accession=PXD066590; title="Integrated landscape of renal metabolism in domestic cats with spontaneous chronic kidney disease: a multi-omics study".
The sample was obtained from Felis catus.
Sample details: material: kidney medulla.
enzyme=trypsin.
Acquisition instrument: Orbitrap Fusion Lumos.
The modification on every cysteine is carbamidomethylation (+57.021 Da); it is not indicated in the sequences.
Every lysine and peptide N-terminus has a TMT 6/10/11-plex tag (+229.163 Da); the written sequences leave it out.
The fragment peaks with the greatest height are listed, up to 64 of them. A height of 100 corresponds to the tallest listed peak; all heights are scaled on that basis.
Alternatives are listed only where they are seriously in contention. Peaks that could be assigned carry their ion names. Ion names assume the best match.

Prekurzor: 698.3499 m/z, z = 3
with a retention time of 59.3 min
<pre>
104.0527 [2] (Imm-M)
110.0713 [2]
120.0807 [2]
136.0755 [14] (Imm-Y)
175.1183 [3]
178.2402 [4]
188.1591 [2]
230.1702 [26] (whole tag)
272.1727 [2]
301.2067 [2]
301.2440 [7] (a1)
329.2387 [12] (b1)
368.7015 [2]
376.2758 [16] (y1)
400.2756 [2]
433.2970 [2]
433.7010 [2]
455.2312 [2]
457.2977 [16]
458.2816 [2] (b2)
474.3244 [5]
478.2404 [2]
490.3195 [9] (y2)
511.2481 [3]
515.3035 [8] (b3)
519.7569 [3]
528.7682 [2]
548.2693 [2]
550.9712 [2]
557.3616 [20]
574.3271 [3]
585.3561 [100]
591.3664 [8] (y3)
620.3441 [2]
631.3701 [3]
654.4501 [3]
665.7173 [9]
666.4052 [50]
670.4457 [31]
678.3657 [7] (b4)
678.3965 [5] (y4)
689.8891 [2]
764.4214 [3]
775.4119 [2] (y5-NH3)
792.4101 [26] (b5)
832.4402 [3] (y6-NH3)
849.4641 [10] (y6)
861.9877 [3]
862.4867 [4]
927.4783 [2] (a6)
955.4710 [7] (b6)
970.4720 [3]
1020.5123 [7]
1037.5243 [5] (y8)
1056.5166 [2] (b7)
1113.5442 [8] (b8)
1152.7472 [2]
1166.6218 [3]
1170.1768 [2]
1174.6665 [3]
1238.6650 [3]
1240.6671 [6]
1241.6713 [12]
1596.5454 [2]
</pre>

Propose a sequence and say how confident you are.
VEGYNYTGMGNSTNK
Confidence: 0.99
Competing matches: -

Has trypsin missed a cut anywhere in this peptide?
Missed cleavages: none.

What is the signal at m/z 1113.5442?
The m/z 1113.5442 peak is b8, meaning the first 8 residues (VEGYNYTG), charge 1+.